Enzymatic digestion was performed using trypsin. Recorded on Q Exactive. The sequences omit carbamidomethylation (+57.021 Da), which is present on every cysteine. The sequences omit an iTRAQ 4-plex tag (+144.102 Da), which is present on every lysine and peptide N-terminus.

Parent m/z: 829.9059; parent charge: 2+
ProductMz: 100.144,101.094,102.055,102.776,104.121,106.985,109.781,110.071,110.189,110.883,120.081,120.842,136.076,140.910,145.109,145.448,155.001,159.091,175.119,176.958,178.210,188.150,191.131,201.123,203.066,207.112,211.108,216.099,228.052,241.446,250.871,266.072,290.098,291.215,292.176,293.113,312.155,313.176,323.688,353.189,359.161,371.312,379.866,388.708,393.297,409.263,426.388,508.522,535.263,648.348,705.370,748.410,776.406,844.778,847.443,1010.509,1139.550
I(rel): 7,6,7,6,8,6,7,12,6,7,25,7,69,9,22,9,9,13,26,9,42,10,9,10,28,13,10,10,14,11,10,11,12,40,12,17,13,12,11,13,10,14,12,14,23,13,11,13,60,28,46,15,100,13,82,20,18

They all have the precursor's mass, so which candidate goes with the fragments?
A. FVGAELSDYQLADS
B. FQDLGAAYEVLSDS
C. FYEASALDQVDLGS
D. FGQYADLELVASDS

Answer: B (FQDLGAAYEVLSDS).

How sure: very high
Identified fragments:
102.055 Imm-E
120.081 Imm-F
136.076 Imm-Y
145.109 whole tag
201.123 int. LS
203.066 y2-H2O
290.098 y3-H2O
292.176 b1
293.113 int. YE
535.263 b3
648.348 b4
705.370 b5
748.410 a6
776.406 b6
847.443 b7
1010.509 b8
1139.550 b9